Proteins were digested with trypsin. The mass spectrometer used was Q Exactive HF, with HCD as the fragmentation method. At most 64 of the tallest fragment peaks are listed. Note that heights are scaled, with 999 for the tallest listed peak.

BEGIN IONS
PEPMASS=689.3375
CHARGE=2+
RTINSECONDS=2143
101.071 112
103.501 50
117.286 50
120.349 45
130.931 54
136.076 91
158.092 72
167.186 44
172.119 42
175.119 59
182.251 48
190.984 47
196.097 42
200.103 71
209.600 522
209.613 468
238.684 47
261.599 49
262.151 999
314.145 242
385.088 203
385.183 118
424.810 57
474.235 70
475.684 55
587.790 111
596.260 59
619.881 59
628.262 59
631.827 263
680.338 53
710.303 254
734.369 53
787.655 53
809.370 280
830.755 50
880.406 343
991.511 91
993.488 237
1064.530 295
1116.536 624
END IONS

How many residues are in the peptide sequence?
It contains 12 residues.

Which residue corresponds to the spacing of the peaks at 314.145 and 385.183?
Here the gap is 71.038, a match for alanine (A) with its residue mass of 71.037.

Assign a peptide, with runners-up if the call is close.
NAQAIAVNFC[Carbamidomethyl]NR
Assignment confidence: 99%

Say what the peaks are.
101.071 imm Q, 158.092 a2+, 175.119 y1+, 314.145 b3+, 385.183 b4+, 596.260 y4+, 680.338 precursor-H2O++, 710.303 y5+, 809.370 y6+, 880.406 y7+, 993.488 y8+, 1064.530 y9+

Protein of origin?
Slr1218 protein (slr1218, P73461), residues 106 to 117.